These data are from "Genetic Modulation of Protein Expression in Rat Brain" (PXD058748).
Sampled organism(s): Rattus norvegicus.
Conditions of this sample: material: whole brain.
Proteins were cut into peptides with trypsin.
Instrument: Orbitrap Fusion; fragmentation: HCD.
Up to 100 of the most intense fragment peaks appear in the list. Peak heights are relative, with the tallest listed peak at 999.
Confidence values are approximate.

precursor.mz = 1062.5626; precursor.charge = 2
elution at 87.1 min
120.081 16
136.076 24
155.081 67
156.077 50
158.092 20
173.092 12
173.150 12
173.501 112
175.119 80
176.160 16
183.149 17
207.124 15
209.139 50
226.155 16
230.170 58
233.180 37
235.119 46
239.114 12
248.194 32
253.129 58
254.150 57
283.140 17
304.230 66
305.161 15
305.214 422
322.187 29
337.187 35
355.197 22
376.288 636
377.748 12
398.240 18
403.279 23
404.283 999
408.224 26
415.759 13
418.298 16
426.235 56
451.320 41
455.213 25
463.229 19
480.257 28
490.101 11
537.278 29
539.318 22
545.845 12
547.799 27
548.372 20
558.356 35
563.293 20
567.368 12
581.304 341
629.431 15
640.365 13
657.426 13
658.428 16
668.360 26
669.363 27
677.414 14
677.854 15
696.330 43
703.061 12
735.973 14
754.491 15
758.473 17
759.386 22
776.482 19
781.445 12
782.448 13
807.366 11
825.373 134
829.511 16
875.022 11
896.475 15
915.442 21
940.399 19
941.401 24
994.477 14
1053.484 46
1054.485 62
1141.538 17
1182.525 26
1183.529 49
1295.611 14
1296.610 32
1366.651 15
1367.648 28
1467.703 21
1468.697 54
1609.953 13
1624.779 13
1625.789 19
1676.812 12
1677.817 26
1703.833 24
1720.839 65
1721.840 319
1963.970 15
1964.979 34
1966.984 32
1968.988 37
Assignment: [+304.2071]-VPGVTAIELDEDTGTFR [99%]
Elemental formula: C87[13C]7H151N21[15N]2O32 | Bond coverage: 14 of 16 | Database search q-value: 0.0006 | Order not fixed by the main ion series: P2-G3, G14-T15
Matched peaks:
Imm-F: 120.081
internal PG: 155.081
y1-NH3: 158.092
internal TA: 173.092
y1: 175.119
internal PGV: 254.150
y2-NH3: 305.161
whole tag: 305.214
y2: 322.187
internal PGVT: 355.197
a1: 376.288
b1: 404.283
internal PGVTA: 426.235
y4-NH3: 463.229
y4: 480.257
internal PGVTAI: 539.318
b3: 558.356
y5-H2O: 563.293
y5: 581.304
a4: 629.431
b4: 657.426
y6: 696.330
b5: 758.473
y7-H2O: 807.366
y7: 825.373
b6: 829.511
y8: 940.399
y9: 1053.484
y10: 1182.525
y11: 1295.611
y12: 1366.651
y13: 1467.703
y16: 1720.839